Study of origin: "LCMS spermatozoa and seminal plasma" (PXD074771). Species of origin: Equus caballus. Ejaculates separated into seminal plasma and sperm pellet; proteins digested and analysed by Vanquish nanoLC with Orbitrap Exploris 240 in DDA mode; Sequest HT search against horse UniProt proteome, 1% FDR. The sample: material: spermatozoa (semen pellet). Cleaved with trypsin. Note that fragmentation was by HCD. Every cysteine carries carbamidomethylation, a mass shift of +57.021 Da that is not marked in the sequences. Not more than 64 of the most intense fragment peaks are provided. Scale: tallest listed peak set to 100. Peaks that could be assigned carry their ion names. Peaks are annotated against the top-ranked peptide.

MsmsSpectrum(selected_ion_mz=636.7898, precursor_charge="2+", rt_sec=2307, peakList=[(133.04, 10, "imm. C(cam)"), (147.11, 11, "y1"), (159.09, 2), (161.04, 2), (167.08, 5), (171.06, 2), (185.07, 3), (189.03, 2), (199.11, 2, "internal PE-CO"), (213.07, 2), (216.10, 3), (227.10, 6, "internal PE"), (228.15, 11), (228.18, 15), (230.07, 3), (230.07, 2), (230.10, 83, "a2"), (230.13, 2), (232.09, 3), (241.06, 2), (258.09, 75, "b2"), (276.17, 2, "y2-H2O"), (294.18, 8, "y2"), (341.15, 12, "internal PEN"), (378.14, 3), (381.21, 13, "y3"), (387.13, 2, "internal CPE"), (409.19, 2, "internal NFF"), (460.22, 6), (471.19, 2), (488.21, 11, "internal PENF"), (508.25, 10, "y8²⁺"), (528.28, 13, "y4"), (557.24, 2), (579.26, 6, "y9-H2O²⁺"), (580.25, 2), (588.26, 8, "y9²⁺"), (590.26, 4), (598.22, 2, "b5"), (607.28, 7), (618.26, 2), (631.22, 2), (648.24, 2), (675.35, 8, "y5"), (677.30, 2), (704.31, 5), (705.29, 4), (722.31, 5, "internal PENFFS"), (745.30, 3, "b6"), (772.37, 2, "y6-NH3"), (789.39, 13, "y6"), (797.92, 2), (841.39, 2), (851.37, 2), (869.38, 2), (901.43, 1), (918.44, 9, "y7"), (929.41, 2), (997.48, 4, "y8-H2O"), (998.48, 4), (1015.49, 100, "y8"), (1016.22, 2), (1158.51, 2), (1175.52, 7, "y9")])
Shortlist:
1. PCPENFFSFK: 99%
Mods: only the fixed ones
Mass error: +0.4 ppm
Intensity explained: 78%
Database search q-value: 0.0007
Source protein: FAM3 metabolism regulating signaling molecule D (FAM3D, F7B5J2)
Protein's organism: Equus caballus
Precursor neutral mass: 1271.565 Da